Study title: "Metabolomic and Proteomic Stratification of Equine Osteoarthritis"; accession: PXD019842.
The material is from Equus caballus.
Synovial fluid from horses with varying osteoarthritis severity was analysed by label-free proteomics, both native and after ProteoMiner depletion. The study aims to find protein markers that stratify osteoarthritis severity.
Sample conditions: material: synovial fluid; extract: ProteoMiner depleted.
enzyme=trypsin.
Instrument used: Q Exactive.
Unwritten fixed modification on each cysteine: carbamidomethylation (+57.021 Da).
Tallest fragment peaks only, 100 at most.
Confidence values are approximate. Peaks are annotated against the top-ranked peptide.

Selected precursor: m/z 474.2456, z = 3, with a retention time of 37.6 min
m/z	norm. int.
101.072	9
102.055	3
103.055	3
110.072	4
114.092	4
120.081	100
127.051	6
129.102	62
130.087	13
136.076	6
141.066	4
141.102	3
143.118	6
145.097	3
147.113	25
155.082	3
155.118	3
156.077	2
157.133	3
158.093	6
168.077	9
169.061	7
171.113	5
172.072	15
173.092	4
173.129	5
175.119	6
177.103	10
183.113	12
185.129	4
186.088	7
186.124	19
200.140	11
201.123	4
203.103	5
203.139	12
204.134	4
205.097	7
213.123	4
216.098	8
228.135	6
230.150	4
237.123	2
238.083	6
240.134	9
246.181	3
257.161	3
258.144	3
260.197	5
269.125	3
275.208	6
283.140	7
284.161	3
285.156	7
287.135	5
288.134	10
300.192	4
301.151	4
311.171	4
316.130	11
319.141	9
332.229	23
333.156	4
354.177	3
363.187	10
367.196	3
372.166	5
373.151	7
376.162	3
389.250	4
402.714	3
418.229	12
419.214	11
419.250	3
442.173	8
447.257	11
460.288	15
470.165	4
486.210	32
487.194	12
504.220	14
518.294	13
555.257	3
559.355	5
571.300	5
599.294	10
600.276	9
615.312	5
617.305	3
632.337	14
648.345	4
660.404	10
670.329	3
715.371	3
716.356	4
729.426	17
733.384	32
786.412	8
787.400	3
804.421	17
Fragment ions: 147.113 = y1 +K, 275.208 = y2 +K, 332.229 = y3 +G, 447.257 = y4 +D, 518.294 = y5 +A, 632.337 = y6 +N, 733.384 = y7 +T, 367.196 = y7++, 804.421 = y8 +A, 402.714 = y8++, 186.088 = b2 +QG, 333.156 = b3 +F, 504.220 = b5 +GN, 617.305 = b6 +I, 129.102 = y1-H2O, 130.087 = y1-NH3, 615.312 = y6-NH3, 715.371 = y7-H2O, 716.356 = y7-NH3, 786.412 = y8-H2O, 787.400 = y8-NH3, 168.077 = b2-H2O, 169.061 = b2-NH3, 316.130 = b3-NH3, 372.166 = b4-H2O, 373.151 = b4-NH3, 486.210 = b5-H2O, 487.194 = b5-NH3, 599.294 = b6-H2O, 600.276 = b6-NH3, 670.329 = b7-H2O, 101.072 = a1, 158.093 = a2, 145.097 = AT-CO internal, 155.082 = AT-H2O internal, 157.133 = IA-CO internal, 172.072 = GN internal, 173.092 = AT internal, 177.103 = GF-CO internal, 185.129 = IA internal, 186.124 = GK internal, 200.140 = NI-CO internal, 205.097 = GF internal, 216.098 = TN internal, 228.135 = NI internal, 269.125 = ATN-H2O internal, 285.156 = GNI internal, 287.135 = ATN internal, 301.151 = DGK internal, 319.141 = FGN internal, 376.162 = GFGN internal, 120.081 = Imm-F
Best candidate: QGFGNIATNADGKK (0.99)
Explained intensity: 69%
Bond coverage: 11 of 13
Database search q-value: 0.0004
Protein match: Fibrinogen beta chain (FGB, F6PH38)
Location: 305-318
Species: Equus caballus
Stretches of unproven order: Q1-G2, G4-N5